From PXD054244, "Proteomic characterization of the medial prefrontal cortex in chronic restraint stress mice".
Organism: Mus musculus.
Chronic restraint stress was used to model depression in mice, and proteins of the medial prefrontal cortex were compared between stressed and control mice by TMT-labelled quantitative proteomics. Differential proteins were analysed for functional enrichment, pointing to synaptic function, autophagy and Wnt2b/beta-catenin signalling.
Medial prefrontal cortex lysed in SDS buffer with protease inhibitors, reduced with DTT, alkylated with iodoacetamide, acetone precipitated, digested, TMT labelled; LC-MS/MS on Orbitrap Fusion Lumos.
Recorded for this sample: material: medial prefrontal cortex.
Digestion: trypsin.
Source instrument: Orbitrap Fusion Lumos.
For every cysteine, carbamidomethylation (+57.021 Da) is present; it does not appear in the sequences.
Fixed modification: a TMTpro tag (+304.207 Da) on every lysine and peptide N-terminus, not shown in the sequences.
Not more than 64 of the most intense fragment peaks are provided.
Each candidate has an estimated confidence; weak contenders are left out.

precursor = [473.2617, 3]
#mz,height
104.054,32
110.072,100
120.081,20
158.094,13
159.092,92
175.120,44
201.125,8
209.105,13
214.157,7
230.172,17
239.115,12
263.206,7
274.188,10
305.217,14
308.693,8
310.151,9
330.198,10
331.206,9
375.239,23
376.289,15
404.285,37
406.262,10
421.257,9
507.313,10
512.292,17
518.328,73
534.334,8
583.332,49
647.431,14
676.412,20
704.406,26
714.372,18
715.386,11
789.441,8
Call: VNWMAHTVR, probability 0.99
Mods: only the fixed ones
Elemental formula: C57[13C]7H101N17[15N]2O15S
Calculated mass: 1416.7621 Da
Share of listed intensity explained: 81%
Bond coverage: 8 of 8
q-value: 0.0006
Source protein: Phosphatidylinositol 4,5-bisphosphate 3-kinase catalytic subunit beta isoform (Pik3cb, Q8BTI9)
Position in protein: 1051-1059
Organism: Mus musculus
Neutral mass: 1416.763 Da
Residues the ladder does not order: none
Ion assignments: 104.054 [Imm-M]; 110.072 [Imm-H]; 158.094 [y1-NH3]; 159.092 [Imm-W]; 175.120 [y1]; 201.125 [internal TV]; 209.105 [internal AH]; 239.115 [internal HT]; 274.188 [y2]; 305.217 [whole tag]; 310.151 [internal AHT]; 375.239 [y3]; 376.289 [a1]; 404.285 [b1]; 512.292 [y4]; 518.328 [b2]; 583.332 [y5]; 676.412 [a3]; 704.406 [b3]; 714.372 [y6]